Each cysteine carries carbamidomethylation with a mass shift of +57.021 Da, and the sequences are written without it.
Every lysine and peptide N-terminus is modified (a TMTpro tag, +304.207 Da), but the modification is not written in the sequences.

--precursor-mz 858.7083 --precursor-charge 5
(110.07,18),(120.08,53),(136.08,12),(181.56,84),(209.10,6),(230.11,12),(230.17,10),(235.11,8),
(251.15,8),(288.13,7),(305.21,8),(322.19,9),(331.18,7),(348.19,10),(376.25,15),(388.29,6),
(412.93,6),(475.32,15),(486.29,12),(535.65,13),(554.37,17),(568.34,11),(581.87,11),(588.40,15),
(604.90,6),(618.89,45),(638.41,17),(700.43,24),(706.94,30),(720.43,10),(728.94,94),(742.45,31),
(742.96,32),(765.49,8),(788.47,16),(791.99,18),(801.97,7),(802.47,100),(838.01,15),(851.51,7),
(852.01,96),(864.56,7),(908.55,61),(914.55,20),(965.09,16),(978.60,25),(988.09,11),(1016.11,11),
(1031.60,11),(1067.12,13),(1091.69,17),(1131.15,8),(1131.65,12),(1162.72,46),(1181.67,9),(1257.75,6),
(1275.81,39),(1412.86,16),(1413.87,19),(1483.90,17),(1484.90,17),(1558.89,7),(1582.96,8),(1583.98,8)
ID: AVLSKEYGFVLLTGAASFIMVAHLAINVSKAR
Reliability: firm, 99%
Chemical formula: C180[13C]21H329N43[15N]6O50S; Intensity explained: 75%; Protein match: Glutathione S-transferase 3, mitochondrial (MGST3, O14880); Protein positions: 2-33; Organism: Homo sapiens; Precursor neutral mass: 4288.505 Da; Order not fixed by the main ion series: S4-K5, T13-M20, S29-R32
Peak annotations:
(110.07,18) Imm-H,(120.08,53) Imm-F,(136.08,12) Imm-Y,(181.56,84) ?,(209.10,6) internal AH,(230.11,12) internal TGA,(230.17,10) ?,(235.11,8) internal SF,
(251.15,8) internal HL,(288.13,7) ?,(305.21,8) whole tag,(322.19,9) internal AHL,(331.18,7) ?,(348.19,10) internal SFI,(376.25,15) b1,(388.29,6) ?,
(412.93,6) ?,(475.32,15) b2,(486.29,12) ?,(535.65,13) ?,(554.37,17) b5++,(568.34,11) ?,(581.87,11) y8++,(588.40,15) b3,
(604.90,6) ?,(618.89,45) b6++,(638.41,17) y9++,(700.43,24) b7++,(706.94,30) y10++,(720.43,10) ?,(728.94,94) b8++,(742.45,31) y11++,
(742.96,32) y11++ isotope,(765.49,8) y4,(788.47,16) ?,(791.99,18) y12++,(801.97,7) ?,(802.47,100) b9++,(838.01,15) ?,(851.51,7) ?,
(852.01,96) b10++,(864.56,7) y5,(908.55,61) b11++,(914.55,20) ?,(965.09,16) b12++,(978.60,25) y6,(988.09,11) ?,(1016.11,11) ?,
(1031.60,11) ?,(1067.12,13) ?,(1091.69,17) y7,(1131.15,8) ?,(1131.65,12) ?,(1162.72,46) y8,(1181.67,9) ?,(1257.75,6) ?,
(1275.81,39) y9,(1412.86,16) y10,(1413.87,19) y10 isotope,(1483.90,17) y11,(1484.90,17) y11 isotope,(1558.89,7) ?,(1582.96,8) y12,(1583.98,8) ?

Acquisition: Source organism: Homo sapiens. Sample details: strain: HEK293T; material: cell lysate; extract: DBIA-labelled cysteine peptides, streptavidin enrichment. Digested with trypsin. Run on Orbitrap Eclipse, fragmented with HCD.